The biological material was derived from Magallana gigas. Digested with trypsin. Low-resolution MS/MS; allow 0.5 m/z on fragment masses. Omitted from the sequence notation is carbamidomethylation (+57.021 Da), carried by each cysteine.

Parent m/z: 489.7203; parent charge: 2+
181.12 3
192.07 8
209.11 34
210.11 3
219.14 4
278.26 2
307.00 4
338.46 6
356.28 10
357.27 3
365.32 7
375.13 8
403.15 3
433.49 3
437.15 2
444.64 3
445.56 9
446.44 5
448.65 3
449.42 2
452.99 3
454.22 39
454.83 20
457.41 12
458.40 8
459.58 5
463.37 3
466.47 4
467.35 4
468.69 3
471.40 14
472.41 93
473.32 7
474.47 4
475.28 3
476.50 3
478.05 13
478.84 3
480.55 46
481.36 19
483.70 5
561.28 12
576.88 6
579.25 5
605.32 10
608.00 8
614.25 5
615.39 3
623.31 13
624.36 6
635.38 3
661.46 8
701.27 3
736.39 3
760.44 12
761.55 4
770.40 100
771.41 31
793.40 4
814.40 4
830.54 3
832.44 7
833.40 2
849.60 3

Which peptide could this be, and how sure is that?
1) AHFEESMK - high

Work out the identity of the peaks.
278.26 y2, 365.32 y3, 623.31 y5, 770.40 y6, 454.22 y7++, 209.11 b2, 356.28 b3, 614.25 b5, 701.27 b6, 832.44 b7, 605.32 y5-H2O, 467.35 b4-H2O, 814.40 b7-H2O, 181.12 a2, 480.55 precursor-H2O++, 357.27 b3 iso1, 615.39 b5 iso1, 624.36 y5 iso1, 771.41 y6 iso1, 833.40 b7 iso1

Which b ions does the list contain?
b2, b3, b5, b6 and b7.

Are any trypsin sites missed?
No, none.